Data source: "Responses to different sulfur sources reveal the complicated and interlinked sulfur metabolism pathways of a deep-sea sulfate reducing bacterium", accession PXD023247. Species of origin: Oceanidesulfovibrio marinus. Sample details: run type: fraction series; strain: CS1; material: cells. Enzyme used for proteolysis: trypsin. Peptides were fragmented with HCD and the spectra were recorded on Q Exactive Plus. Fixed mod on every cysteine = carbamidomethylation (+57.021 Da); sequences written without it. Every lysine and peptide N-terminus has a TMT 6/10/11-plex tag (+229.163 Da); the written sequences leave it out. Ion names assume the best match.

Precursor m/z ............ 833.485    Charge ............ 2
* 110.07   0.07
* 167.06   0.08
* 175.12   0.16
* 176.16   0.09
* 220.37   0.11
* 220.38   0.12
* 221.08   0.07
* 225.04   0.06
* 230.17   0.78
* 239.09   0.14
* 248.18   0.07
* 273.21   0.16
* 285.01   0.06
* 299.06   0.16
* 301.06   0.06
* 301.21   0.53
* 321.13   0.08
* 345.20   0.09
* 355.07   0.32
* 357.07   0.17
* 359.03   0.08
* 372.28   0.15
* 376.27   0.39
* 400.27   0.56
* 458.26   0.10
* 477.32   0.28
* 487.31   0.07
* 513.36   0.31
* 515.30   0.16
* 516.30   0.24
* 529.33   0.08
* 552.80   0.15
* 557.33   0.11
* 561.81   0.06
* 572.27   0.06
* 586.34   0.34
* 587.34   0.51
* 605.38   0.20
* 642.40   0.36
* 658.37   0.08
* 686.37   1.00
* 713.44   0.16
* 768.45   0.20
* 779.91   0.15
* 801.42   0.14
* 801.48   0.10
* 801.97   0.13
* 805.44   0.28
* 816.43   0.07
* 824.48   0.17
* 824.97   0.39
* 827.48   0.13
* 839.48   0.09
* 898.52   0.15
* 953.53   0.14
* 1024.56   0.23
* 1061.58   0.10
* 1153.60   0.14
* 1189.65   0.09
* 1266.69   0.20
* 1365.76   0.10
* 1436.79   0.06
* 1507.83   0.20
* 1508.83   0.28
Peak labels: 376.27 y1 +K; 477.32 y2 +T; 605.38 y3 +Q; 768.45 y4 +Y; 839.48 y5 +A; 953.53 y6 +N; 1024.56 y7 +A; 1153.60 y8 +E; 1266.69 y9 +L; 1365.76 y10 +V; 301.21 b1 +A; 400.27 b2 +V; 513.36 b3 +L; 642.40 b4 +E; 713.44 b5 +A; 827.48 b6 +N; 898.52 b7 +A; 1061.58 b8 +Y; 1189.65 b9 +Q; 273.21 a1; 372.28 a2; 824.48 parent-H2O^2+; 824.97 parent-NH3^2+; 230.17 tag ion
What it could be: {"AVLEANAYQTK": "99%"}
Modified residues: only the fixed ones; Molecular formula: C69[13C]8H126N16[15N]2O22; Calculated mass: 1664.9503 Da; Explained intensity: 49%; Bond coverage: 10 of 10; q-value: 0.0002; Protein match: Glycerol kinase (glpK, A0A6P1ZDV8); Position in protein: 384-394; Taxon: Oceanidesulfovibrio marinus